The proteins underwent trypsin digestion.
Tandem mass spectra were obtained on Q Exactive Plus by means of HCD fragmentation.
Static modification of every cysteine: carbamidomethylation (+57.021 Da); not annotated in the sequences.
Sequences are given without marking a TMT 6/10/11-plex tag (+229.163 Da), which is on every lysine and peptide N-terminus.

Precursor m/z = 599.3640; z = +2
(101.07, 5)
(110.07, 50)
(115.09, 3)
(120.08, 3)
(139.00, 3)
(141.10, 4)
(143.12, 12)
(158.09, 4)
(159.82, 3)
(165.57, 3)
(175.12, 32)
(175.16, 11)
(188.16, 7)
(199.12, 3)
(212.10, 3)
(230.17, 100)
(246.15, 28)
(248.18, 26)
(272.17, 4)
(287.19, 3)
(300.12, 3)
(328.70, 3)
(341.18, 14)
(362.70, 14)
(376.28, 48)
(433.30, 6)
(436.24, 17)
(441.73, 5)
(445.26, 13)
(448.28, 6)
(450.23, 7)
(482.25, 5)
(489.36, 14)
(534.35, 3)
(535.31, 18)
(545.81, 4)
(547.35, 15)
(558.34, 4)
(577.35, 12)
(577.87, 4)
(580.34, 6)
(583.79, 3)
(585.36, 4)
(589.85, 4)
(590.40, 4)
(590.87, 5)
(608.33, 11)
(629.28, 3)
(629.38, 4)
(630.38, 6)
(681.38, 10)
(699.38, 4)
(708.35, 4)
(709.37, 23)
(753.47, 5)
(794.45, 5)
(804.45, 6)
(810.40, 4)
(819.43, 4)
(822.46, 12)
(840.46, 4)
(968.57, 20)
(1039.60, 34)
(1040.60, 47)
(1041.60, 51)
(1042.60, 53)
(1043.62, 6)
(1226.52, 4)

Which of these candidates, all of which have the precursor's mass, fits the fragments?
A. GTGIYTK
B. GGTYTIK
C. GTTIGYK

B fits best. Matched b and y ions stand at 6 for A, 9 for B and 3 for C.

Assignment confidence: near certain, 99%
Annotation: y1+ 376.28, y2+ 489.36, y3+ 590.40, y4+ 753.47, b1+ 287.19, b3+ 445.26, b4+ 608.33, b5+ 709.37, b6+ 822.46, b6-H2O+ 804.45, a5+ 681.38, a6+ 794.45, tag ion 230.17